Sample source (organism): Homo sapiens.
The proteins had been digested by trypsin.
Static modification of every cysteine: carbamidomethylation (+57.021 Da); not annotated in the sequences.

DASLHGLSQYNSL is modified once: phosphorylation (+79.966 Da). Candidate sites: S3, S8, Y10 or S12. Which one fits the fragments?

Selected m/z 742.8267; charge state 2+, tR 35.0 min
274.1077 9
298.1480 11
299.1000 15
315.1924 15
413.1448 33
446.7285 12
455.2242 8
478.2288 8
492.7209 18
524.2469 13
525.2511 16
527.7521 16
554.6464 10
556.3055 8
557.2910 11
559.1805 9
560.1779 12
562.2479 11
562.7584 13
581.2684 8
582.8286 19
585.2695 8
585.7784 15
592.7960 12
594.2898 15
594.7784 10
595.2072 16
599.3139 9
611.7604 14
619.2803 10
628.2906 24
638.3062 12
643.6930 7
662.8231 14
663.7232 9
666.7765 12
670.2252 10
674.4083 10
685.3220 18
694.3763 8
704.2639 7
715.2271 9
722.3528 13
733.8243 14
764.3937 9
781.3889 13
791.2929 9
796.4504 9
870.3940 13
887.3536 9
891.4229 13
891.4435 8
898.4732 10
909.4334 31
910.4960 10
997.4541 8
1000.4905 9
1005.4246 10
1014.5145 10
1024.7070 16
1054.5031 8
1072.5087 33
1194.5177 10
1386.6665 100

The answer is S12, corresponding to DASLHGLSQYNS[Phospho]L. The ion evidence from y2 at 299.1000, y3 at 413.1448 and b10 at 1072.5087 matches a modified S12 and not a modification on Y10. Agreement with y3 at 413.1448, b9 at 909.4334 and b10 at 1072.5087 is found for S12 but not for S8. Ion evidence (y3 at 413.1448, b9 at 909.4334 and b10 at 1072.5087) fits S12, not S3.

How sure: almost certain, 99%
Marked peaks:
- 299.1000: y2
- 413.1448: y3
- 704.2639: y5
- 791.2929: y6
- 685.3220: y12++
- 274.1077: b3
- 524.2469: b5
- 581.2684: b6
- 781.3889: b8
- 909.4334: b9
- 455.2242: b9++
- 1072.5087: b10
- 478.2288: y4-H3PO4
- 559.1805: y4-NH3
- 887.3536: y7-NH3
- 1000.4905: y9-H3PO4
- 1194.5177: y10-NH3
- 557.2910: y10-H3PO4++
- 891.4229: b9-H2O
- 1054.5031: b10-H2O
- 527.7521: b10-H2O++
- 585.2695: b11-NH3++
- 628.2906: b12-H3PO4++
- 733.8243: precursor-H2O++